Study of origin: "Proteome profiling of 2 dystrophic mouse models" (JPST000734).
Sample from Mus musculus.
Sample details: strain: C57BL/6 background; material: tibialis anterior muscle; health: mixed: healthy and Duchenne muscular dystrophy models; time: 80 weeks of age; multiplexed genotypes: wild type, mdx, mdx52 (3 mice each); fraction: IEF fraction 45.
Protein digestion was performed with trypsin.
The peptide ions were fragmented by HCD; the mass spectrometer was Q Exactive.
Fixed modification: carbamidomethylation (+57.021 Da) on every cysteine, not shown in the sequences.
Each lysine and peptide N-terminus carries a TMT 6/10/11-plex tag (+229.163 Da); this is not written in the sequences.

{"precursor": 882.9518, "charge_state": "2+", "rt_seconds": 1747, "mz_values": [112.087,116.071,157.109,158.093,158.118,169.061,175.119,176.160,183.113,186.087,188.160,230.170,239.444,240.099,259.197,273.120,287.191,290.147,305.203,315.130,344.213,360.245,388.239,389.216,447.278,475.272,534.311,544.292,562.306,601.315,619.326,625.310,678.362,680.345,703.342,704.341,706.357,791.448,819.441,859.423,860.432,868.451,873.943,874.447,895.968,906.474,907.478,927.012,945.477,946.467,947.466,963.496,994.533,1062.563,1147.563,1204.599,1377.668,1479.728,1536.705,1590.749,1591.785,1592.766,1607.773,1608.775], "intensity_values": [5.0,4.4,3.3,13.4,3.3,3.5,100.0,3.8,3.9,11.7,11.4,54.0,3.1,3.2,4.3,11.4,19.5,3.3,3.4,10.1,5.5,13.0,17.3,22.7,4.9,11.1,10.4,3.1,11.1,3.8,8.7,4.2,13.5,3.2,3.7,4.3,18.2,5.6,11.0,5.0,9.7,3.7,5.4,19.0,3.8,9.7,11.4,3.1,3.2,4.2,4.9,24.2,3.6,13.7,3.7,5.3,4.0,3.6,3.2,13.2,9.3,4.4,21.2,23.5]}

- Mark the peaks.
  imm. R-NH3 112.087
y1-H2O 157.109
y1-NH3 158.093
y1 175.119
GQ internal 186.087
cleaved tag 230.170
a1 259.197
y2-NH3 273.120
b1 287.191
y2 290.147
GQE internal 315.130
a2 360.245
b2 388.239
y3 389.216
a3 447.278
b3 475.272
a4 534.311
b4-H2O 544.292
b4 562.306
b5-H2O 601.315
b5 619.326
a6 678.362
y6 703.342
b6 706.357
a7 791.448
b7 819.441
y8 859.423
prec-H2O++ 873.943
prec-NH3++ 874.447
b8 906.474
b9-H2O 945.477
y9 946.467
y9 iso1 947.466
b9 963.496
b10 1062.563
y14 1377.668

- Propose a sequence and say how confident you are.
  1. GTSSGSLSGVGQEVDR | confident

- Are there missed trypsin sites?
  None present.

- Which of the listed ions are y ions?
  y1, y2, y3, y6, y8, y9 and y14.

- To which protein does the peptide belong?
  Immunoglobulin-like and fibronectin type III domain-containing protein 1 (Igfn1, Q3KNY0), residues 1743 to 1758.

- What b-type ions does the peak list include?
  b1, b2, b3, b4, b5, b6, b7, b8, b9 and b10.